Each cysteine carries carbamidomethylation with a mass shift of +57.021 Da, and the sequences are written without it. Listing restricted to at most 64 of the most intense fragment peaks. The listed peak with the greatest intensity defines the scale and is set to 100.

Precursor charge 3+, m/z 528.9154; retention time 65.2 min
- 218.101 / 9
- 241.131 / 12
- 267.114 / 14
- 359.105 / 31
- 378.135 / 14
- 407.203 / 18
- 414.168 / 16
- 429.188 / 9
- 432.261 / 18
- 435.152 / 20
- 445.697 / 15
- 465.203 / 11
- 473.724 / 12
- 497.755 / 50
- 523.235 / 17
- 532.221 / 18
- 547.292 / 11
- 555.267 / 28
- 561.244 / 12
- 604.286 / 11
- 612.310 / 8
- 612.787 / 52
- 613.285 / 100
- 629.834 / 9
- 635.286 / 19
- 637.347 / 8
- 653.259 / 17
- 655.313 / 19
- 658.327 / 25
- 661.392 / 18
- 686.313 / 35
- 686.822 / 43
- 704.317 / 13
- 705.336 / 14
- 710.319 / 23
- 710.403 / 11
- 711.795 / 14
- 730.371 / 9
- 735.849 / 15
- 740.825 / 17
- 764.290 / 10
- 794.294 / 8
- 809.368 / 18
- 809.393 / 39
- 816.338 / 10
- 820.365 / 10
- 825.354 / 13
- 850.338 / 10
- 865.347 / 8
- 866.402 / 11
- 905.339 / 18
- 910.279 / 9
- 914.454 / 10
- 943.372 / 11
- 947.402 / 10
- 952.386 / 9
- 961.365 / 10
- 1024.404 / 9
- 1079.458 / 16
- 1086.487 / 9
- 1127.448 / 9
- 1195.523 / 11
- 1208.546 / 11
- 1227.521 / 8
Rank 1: NVFDDGKFDDWVK (99%)
Modified residues: none | Formula: C73H101N17O23 | Calculated mass: 1583.7256 Da | Intensity explained: 26% | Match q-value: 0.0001 | Neutral mass: 1583.724 Da | Order not fixed by the main ion series: G6-K7, F8-D9, W11-K13
Fragment matches:
  432.261 y3
  435.152 FDDG internal
  497.755 y8++
  523.235 p-NH3+++
  547.292 y4
  555.267 y9++
  612.787 y10++
  686.313 y11++
  735.849 y12++
  809.393 y6

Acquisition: Source organism: Adineta vaga. Sample conditions: material: whole animal soluble protein extract. The proteins underwent trypsin digestion. Tandem mass spectra were obtained on timsTOF Pro.